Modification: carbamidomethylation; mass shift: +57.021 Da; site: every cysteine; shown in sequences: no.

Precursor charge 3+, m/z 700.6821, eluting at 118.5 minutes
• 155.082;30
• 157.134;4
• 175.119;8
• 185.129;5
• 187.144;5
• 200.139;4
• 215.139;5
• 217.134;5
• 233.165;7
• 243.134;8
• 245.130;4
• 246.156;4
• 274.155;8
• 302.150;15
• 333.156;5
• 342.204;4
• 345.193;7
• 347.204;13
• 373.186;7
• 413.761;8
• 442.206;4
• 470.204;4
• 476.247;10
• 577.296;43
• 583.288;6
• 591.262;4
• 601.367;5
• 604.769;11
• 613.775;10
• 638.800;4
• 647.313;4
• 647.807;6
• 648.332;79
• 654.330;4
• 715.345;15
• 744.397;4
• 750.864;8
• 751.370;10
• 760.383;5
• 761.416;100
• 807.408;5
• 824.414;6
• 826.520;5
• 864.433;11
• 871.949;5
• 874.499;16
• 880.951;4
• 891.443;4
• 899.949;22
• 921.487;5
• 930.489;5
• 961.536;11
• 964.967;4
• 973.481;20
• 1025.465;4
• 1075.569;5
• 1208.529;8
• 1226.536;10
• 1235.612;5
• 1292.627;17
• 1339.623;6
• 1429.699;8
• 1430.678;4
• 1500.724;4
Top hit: GPFANIAHGCNSILATETAR (confidence 0.99)
Modified residues: only the fixed ones | Formula: C89H142N28O29S | Theoretical neutral mass: 2099.0218 Da | Precursor mass error: +1.3 ppm | Matched intensity: 84% | Taxon: Staphylococcus aureus | Precursor neutral mass: 2099.024 Da | Specificity: one end was not made by the enzyme
Matched peaks: 155.082 [b2+]; 157.134 [int(IA-CO)]; 175.119 [y1+]; 185.129 [int(IA)]; 217.134 [int(PF-CO)]; 245.130 [int(PF)]; 246.156 [y2+]; 274.155 [a3+]; 302.150 [b3+]; 333.156 [int(FAN)]; 345.193 [a4+]; 347.204 [y3+]; 373.186 [b4+]; 470.204 [b5-NH3+]; 476.247 [y4+]; 577.296 [y5+]; 583.288 [b6-NH3+]; 604.769 [b12-H2O++]; 613.775 [b12++]; 648.332 [y6+]; 654.330 [b7-NH3+]; 715.345 [y13++]; 750.864 [y14++]; 751.370 [y14++ isotope]; 761.416 [y7+]; 807.408 [y15++]; 864.433 [y16++]; 874.499 [y8+]; 891.443 [y17-NH3++]; 899.949 [y17++]; 961.536 [y9+]; 964.967 [y18-NH3++]; 973.481 [y18++]; 1025.465 [b10+]; 1075.569 [y10+]; 1208.529 [b12-H2O+]; 1226.536 [b12+]; 1235.612 [y11+]; 1292.627 [y12+]; 1339.623 [b13+]; 1429.699 [y13+]; 1500.724 [y14+]

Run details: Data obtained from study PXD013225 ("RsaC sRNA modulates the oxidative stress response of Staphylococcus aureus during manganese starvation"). The biological source of the sample is Staphylococcus aureus. Conditions of this sample: material: cytoplasmic proteins; method: label-free nanoLC-MS/MS. Cleaved with trypsin.